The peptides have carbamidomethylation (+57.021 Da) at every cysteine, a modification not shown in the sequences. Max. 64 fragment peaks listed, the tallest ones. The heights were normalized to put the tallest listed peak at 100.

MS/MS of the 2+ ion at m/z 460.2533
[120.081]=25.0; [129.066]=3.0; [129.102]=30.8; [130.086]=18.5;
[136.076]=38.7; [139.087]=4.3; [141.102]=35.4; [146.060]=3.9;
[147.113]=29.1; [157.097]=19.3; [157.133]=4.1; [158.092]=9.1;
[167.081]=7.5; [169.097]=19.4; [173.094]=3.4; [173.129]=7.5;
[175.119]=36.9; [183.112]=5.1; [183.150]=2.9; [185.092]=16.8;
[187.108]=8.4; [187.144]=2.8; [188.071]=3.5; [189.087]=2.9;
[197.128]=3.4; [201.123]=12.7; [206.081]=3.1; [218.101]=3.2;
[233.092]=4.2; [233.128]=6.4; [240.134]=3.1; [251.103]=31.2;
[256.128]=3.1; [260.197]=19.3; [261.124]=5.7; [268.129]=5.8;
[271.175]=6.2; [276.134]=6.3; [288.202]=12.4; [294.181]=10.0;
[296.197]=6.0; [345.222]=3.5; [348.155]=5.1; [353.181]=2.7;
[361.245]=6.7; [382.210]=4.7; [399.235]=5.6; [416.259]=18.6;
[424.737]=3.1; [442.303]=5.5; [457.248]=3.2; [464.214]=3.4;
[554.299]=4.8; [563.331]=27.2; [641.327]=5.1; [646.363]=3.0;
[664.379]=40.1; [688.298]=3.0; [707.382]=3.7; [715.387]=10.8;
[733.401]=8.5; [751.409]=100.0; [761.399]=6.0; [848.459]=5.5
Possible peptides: {"APSTFQIR": "99%"}
Error: -0.3 ppm; Bonds covered: 7 of 7; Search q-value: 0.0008; Neutral mass: 918.492 Da
Fragment matches: 120.081 F immonium | 141.102 a2 | 157.097 PS-CO internal | 158.092 y1-NH3 | 167.081 PS-H2O internal | 169.097 b2 | 175.119 y1 | 185.092 PS internal | 189.087 ST internal | 256.128 b3 | 271.175 y2-NH3 | 276.134 FQ internal | 288.202 y2 | 399.235 y3-NH3 | 416.259 y3 | 424.737 y7(2+) | 464.214 STFQ internal | 563.331 y4 | 646.363 y5-H2O | 664.379 y5 | 733.401 y6-H2O | 751.409 y6 | 848.459 y7

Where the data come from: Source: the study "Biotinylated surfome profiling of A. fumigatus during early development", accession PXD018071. The sample comes from Aspergillus fumigatus CEA10. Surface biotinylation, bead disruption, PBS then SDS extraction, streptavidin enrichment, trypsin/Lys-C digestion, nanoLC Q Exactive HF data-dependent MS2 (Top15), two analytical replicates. The sample: strain: CEA10; extract: SDS buffer extract. Digestion: trypsin. Measurements were performed with Q Exactive HF as the instrument.